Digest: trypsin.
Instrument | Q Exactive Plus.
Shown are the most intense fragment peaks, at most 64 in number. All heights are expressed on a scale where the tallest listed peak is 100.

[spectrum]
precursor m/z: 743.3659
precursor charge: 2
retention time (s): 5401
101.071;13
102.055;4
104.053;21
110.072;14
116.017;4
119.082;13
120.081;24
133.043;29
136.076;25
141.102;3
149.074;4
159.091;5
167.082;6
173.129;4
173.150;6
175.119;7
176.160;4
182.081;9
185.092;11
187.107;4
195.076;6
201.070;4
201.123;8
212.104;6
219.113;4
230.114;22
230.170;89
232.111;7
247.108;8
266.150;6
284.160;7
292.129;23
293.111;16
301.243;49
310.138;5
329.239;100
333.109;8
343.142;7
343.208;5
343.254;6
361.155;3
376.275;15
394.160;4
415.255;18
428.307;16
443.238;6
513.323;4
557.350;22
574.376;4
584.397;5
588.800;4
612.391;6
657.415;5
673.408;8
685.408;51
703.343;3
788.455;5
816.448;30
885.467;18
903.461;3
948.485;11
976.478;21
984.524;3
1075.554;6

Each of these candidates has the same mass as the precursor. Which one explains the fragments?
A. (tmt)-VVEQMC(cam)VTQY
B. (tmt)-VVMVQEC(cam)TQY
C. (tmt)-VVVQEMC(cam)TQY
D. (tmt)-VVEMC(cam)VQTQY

Answer: A

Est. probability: 99%
What each peak is: immonium Q 101.071, immonium E 102.055, immonium M 104.053, immonium C(cam) 133.043, immonium Y 136.076, int VT-CO 173.129, y1 182.081, int VT 201.123, int TQ-H2O 212.104, int TQ 230.114, whole tag 230.170, y2-H2O 292.129, y2-NH3 293.111, a1 301.243, y2 310.138, b1 329.239, int C(cam)VT-H2O 343.142, int C(cam)VT 361.155, y3-NH3 394.160, b2 428.307, b3 557.350, a4 657.415, b4 685.408, a5 788.455, b5 816.448, a6 948.485, b6 976.478, b7 1075.554